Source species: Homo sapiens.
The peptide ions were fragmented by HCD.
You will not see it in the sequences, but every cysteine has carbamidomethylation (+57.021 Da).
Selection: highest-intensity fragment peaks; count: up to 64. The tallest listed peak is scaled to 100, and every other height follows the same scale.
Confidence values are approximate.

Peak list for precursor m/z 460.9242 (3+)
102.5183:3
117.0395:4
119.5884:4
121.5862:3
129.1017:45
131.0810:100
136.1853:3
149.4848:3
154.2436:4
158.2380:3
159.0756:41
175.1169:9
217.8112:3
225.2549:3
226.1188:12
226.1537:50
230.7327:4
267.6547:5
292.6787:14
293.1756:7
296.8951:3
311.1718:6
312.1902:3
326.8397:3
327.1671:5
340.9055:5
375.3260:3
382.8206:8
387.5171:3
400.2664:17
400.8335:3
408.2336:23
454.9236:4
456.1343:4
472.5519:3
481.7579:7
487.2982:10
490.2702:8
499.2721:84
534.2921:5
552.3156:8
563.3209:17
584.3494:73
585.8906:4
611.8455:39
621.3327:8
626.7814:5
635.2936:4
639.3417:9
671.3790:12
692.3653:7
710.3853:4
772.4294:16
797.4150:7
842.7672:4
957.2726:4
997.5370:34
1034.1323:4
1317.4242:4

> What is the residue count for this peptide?
Its length is 13 residues.

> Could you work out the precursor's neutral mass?
Applying (m/z − 1.00728) × 3 yields 1379.751 Da.

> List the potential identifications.
SAPKPQTSPSPKR
Certainty: very strong
Competing matches: -

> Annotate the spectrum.
- 131.0810: a2
- 499.2721: y9²⁺
- 584.3494: y5
- 226.1537: int. PK
- 159.0756: b2
- 611.8455: y11²⁺
- 997.5370: y9
- 408.2336: y11³⁺
- 400.2664: y3
- 563.3209: y10²⁺
- 772.4294: y7
- 292.6787: y5²⁺
- 671.3790: y6
- 226.1188: int. PQ
- 487.2982: y4
- 639.3417: int. PKPQTS
- 175.1169: y1
- 490.2702: y9-H2O²⁺
- 552.3156: int. PKPQT
- 692.3653: b7-H2O
- 797.4150: b8
- 327.1671: int. PQT
- 710.3853: b7
- 454.9236: p-H2O³⁺